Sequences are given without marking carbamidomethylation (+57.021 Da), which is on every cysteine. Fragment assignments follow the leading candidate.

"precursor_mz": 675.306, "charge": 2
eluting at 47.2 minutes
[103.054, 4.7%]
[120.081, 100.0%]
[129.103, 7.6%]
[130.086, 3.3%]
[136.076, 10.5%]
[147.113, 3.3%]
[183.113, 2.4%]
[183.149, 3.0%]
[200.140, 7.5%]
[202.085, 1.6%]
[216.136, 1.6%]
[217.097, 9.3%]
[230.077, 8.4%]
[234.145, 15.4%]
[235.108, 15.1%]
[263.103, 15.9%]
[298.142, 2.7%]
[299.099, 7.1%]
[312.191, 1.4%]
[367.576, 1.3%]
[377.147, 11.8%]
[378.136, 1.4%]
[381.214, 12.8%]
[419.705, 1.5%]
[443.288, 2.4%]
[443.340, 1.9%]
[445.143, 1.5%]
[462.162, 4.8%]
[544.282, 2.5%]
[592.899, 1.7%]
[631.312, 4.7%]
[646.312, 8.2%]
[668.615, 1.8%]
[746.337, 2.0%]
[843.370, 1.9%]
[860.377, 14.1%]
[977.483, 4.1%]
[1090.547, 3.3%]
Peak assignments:
147.113,y1
234.145,y2
381.214,y3
544.282,y4
631.312,y5
746.337,y6
860.377,y7
263.103,b2
377.147,b3
129.103,y1-H2O
130.086,y1-NH3
216.136,y2-H2O
235.108,a2
202.085,int. DN-CO
230.077,int. DN
120.081,immonium F
136.076,immonium Y
Top hit: FDNINDSYFSK (99%)
Modifications: none
Theoretical neutral mass: 1348.5935 Da
Share of listed intensity explained: 76%
Order not fixed by the main ion series: F1-D2

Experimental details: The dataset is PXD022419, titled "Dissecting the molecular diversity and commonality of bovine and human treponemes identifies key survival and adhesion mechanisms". Experimental condition: material: cell pellet. The digest was prepared with trypsin. Spectra were acquired on Q Exactive.